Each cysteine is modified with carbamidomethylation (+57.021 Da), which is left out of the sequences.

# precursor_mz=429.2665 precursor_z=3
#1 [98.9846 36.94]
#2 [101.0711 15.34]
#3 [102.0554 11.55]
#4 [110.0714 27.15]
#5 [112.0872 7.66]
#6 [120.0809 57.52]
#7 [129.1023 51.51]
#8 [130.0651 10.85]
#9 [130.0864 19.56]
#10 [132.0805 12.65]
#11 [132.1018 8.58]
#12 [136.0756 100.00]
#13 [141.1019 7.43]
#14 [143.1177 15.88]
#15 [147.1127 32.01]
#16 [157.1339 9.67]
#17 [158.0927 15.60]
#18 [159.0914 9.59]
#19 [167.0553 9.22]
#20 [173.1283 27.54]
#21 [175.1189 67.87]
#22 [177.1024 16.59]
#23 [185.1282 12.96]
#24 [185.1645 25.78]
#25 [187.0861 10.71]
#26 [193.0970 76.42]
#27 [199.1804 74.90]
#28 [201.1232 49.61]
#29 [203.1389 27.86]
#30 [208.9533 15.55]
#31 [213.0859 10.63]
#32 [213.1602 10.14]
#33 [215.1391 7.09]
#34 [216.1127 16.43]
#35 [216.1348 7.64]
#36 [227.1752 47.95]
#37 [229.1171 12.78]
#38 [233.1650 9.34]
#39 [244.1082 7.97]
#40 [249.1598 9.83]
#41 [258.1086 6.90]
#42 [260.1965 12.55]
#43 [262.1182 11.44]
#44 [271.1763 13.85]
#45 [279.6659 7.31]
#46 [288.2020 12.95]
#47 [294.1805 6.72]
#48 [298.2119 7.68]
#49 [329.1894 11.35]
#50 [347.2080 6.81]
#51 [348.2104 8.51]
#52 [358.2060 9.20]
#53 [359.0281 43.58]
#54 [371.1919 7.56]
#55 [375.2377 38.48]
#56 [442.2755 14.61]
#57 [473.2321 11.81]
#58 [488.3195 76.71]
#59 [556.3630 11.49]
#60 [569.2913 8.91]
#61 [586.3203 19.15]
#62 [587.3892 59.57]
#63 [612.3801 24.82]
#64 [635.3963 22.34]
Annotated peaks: 175.1189 = y1, 288.2020 = y2, 375.2377 = y3, 488.3195 = y4, 587.3892 = y5, 216.1348 = b2, 473.2321 = b4, 586.3203 = b5, 158.0927 = y1-NH3, 271.1763 = y2-NH3, 358.2060 = y3-NH3, 569.2913 = b5-NH3, 371.1919 = int(EQL), 101.0711 = imm. Q, 102.0554 = imm. E, 112.0872 = imm. R-NH3
Proposed sequence: SKEQLLVLSLR
Conf.: high, 98%
Alternatives: nothing close
Mods: none | Chemical formula: C57H104N16O17 | Monoisotopic mass: 1284.7765 Da | Matched intensity: 26% | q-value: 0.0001 | Protein: Inositol polyphosphate 4-phosphatase type II (INPP4B, O15327) | Protein's organism: Homo sapiens

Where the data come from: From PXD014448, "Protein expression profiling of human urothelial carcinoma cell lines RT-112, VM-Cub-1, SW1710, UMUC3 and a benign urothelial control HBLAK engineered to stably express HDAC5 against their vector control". In terms of species, the sample is from Homo sapiens. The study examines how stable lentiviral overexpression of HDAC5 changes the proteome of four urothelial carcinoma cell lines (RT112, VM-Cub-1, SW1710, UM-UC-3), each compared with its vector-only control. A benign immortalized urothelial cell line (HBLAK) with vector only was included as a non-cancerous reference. Conditions of this sample: strain: RT-112; material: cultured cells; genotype: empty vector control; health: urothelial carcinoma; medium: DMEM GlutaMAX with 10% fetal calf serum. Digested with trypsin. The spectra come from Q Exactive, and fragmentation was by HCD.